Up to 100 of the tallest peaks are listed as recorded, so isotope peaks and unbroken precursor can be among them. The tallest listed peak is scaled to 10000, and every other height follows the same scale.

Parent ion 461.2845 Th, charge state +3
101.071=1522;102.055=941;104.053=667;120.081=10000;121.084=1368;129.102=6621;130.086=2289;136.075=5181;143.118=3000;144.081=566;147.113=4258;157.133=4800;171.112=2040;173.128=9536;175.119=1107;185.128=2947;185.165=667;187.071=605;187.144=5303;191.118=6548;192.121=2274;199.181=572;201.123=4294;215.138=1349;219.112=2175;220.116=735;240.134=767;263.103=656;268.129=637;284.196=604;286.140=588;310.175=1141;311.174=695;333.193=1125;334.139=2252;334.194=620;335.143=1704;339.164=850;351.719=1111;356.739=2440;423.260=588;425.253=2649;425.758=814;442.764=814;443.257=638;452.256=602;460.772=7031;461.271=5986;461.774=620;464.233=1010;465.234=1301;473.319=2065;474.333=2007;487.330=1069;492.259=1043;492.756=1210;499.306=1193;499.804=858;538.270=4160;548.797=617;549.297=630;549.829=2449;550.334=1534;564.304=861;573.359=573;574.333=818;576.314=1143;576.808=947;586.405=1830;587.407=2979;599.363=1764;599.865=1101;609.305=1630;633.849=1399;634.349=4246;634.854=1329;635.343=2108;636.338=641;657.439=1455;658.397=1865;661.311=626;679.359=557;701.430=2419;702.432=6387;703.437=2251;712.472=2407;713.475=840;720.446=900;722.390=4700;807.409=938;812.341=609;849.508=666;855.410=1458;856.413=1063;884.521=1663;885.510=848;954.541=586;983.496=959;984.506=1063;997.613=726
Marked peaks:
  101.07 imm. Q
  129.10 y1-H2O
  130.09 y1-NH3
  147.11 y1
  157.13 a2
  185.13 b2
  284.20 b3
  356.74 y6++
  442.76 y8++
  499.31 y9++
  499.80 y9++ M+1
  549.83 y10++
  550.33 y10++ M+1
  599.36 y11++
  599.87 y11++ M+1
  712.47 y6
  713.48 y6 M+1
  884.52 y8
  997.61 y9
Likeliest peptide: ALVTLGDPKLQVK (prob. 0.99)
Elemental formula: C63H112N16O18; Precursor error: -1.7 ppm; Explained intensity: 21%; Order taken from the database: A1-L2, G6-D7, P8-V12

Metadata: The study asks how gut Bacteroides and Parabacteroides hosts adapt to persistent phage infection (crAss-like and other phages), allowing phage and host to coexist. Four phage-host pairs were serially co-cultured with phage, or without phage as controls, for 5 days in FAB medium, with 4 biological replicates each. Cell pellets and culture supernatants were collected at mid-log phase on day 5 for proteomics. For digestion, trypsin was used. The fragmentation method was HCD, and the measurements were made on Orbitrap Exploris 480.